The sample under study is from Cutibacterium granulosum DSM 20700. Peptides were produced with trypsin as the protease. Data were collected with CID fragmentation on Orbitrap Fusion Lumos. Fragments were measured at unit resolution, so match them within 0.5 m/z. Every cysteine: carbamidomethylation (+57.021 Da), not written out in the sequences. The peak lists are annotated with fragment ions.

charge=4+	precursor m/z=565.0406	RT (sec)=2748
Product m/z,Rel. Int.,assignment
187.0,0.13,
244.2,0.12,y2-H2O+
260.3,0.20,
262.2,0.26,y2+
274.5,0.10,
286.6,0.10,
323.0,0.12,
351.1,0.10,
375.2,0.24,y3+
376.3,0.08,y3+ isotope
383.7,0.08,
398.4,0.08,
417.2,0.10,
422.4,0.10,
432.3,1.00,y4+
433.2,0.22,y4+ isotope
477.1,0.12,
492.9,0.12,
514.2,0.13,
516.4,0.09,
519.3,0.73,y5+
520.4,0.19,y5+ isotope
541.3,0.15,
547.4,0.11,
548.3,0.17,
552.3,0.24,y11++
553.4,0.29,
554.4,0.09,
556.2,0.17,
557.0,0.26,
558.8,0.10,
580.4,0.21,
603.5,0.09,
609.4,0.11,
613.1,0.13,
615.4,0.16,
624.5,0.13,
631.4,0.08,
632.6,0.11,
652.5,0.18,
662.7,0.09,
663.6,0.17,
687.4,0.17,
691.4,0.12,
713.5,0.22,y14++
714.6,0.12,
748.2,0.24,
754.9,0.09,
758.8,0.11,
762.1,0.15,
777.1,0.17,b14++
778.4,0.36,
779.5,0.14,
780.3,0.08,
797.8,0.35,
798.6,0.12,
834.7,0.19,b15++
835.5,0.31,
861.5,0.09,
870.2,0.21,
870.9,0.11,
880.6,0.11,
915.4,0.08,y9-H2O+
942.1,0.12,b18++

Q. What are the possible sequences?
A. LKEFGAWQHGAVIDDASGLSR
P(correct): 99%